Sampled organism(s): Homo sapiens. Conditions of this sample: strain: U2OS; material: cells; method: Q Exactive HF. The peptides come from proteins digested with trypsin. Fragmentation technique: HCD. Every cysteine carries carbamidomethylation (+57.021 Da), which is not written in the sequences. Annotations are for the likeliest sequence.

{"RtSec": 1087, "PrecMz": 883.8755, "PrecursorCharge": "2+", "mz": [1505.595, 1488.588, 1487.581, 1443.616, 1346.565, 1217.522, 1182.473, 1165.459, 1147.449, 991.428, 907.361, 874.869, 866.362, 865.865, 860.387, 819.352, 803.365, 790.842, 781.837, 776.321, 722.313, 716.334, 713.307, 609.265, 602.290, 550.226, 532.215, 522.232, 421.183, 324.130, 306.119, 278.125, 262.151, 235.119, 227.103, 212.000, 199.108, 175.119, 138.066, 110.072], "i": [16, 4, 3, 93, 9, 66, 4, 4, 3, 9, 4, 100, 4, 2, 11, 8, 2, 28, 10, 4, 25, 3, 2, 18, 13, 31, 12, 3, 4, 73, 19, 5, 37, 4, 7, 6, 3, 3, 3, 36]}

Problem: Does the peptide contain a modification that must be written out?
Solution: None to report.

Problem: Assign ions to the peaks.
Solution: {"precursor-H2O^2": 874.87, "y13": 1443.62, "b3": 324.13, "y11": 1217.52, "y2": 262.15, "immonium H": 110.07, "b5": 550.23, "y14^2": 790.84, "y13^2": 722.31, "b3-H2O": 306.12, "y11^2": 609.27, "b14": 1505.60, "y5": 602.29, "b5-H2O": 532.22, "y8": 860.39, "y14-H2O^2": 781.84, "y9": 991.43, "y12": 1346.57, "y15^2": 819.35, "internal-PE": 227.10, "internal-HP": 235.12, "b4": 421.18, "b7": 776.32, "b11": 1165.46, "b14-H2O 13C": 1488.59, "b8": 907.36, "a5": 522.23, "y6": 716.33, "b14-H2O": 1487.58, "b11-H2O": 1147.45, "y1": 175.12, "internal-PE-CO": 199.11, "y13-H2O^2": 713.31, "y7": 803.37}

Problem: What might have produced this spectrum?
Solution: EGHPEPEMGSNPQDSR
Reliability: almost certain, 99%

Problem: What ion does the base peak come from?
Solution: m/z 874.869 = precursor-H2O^2; the whole peptide after loss of water.

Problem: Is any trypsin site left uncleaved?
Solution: No missed sites.

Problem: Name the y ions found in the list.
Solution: y1, y2, y5, y6, y7, y8, y9, y11, y12, y13, y14 and y15.

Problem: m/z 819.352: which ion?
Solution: m/z 819.352 represents y15^2, namely the last 15 residues (GHPEPEMGSNPQDSR), charge 2+.